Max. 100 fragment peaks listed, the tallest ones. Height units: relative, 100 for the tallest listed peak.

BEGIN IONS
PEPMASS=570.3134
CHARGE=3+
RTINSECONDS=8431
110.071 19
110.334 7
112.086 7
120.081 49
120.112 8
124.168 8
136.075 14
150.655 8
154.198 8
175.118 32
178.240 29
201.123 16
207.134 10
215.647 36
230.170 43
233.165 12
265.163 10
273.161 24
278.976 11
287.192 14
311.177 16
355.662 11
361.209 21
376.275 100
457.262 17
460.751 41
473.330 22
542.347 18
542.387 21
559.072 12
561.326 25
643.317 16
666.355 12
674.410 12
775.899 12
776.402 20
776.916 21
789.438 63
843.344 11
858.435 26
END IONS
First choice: [TMT6plex]-MLSLDFLDDVRR
Estimated confidence: 99%
Formula: C72[13C]4H126N19[15N]O22S | Mass error: +0.2 ppm | Matched intensity: 45% | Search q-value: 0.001 | Observed mass: 1707.918 Da | Residues whose order the peaks leave open: L2-S3, F6-D8, V10-R11
Peak labels:
175.118	y1
215.647	y3^2
273.161	y4^2
460.751	y7^2
361.209	b1
561.326	b3
674.410	b4
789.438	b5
207.134	y3-NH3^2
643.317	y5-NH3
666.355	y11-NH3^2
112.086	R-NH3 immonium
120.081	F immonium
230.170	intact tag

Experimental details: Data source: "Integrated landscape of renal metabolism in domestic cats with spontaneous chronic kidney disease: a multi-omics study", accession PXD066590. The analysed material came from Felis catus. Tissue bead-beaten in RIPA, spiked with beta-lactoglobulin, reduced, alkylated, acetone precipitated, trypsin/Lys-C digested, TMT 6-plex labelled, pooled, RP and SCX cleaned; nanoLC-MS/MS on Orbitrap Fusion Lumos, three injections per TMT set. Conditions of this sample: material: kidney medulla. Proteolytic enzyme: trypsin. Data acquired on Orbitrap Fusion Lumos.